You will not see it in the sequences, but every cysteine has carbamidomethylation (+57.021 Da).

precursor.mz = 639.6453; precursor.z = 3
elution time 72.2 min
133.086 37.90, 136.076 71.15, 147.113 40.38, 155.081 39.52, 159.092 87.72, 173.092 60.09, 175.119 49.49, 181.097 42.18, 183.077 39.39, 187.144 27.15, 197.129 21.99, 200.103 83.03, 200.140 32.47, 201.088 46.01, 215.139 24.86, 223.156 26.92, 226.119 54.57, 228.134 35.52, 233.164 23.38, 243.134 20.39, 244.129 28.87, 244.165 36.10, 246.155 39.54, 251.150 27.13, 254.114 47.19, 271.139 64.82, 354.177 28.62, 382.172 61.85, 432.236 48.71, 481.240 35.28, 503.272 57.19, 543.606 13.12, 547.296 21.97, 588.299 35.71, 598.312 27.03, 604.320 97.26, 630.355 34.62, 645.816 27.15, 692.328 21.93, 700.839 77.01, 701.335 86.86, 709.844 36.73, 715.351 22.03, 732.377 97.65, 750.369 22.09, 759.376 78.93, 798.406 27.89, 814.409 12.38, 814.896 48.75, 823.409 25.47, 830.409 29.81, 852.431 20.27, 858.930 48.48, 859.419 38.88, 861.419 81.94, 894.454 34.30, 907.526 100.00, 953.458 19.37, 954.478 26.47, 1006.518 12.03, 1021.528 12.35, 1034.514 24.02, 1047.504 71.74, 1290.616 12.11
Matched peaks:
732.377  y6
604.320  y5
159.092  Imm-W
701.335  y11-NH3^2
200.103  internal-AQ
861.419  y7
759.376  y12^2
700.839  y11-H2O^2
1047.504  y8
271.139  internal-AAQ
382.172  b4-H2O
173.092  a2
503.272  y4
175.119  y1
814.896  y13-NH3^2
432.236  y3
858.930  y14^2
254.114  b3-H2O
201.088  b2
246.155  y2
183.077  b2-H2O
709.844  y11^2
588.299  y9^2
228.134  internal-QV
481.240  b5-H2O
894.454  y15^2
200.140  internal-QV-CO
244.129  a3
645.816  y10^2
823.409  y13^2
750.369  y12-H2O^2
715.351  y6-NH3
852.431  b8-H2O
814.409  y13-H2O^2
1290.616  y10
Match: EAAQVQDKWEQTAWAR, probability 0.99
Theoretical neutral mass: 1915.9177 Da
Explained intensity: 65%
Bond coverage: 15 of 15
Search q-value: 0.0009
Protein's organism: Nematostella vectensis
Peptide ends: one end was not made by the enzyme
Order not fixed by the main ion series: none

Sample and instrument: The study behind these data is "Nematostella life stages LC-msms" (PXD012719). Species of origin: Nematostella vectensis. Digested with trypsin. For these measurements the instrument was Q Exactive and fragmentation was done by HCD.